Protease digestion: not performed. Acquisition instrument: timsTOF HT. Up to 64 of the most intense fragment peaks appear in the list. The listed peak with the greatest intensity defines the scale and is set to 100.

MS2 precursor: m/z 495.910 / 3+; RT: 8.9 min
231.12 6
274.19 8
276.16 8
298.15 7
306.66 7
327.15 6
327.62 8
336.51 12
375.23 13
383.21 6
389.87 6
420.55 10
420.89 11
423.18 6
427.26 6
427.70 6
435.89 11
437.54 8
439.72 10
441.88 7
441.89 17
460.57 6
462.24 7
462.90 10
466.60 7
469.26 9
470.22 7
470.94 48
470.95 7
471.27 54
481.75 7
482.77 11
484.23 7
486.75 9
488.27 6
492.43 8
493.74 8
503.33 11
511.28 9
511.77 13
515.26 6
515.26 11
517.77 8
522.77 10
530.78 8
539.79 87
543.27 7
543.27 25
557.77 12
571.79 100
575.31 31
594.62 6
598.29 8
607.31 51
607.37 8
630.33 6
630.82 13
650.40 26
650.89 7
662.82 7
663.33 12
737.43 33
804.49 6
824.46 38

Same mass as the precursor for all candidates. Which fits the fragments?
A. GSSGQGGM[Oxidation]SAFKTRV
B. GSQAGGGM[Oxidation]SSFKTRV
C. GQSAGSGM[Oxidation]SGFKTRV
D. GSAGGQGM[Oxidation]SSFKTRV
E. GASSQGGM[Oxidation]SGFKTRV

Answer: B, GSQAGGGM[Oxidation]SSFKTRV. The b and y ions that match come to 4 for A, 9 for B, 7 for C, 7 for D and 4 for E.

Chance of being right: 99%
Identified fragments:
mz,ion
274.19,y(2)
375.23,y(3)
503.33,y(4)
650.40,y(5)
737.43,y(6)
824.46,y(7)
543.27,y(10)^2+
571.79,y(11)^2+
607.31,y(12)^2+
511.28,y(10)-CH4SO^2+
539.79,y(11)-CH4SO^2+
575.31,y(12)-CH4SO^2+
662.82,y(13)-NH3^2+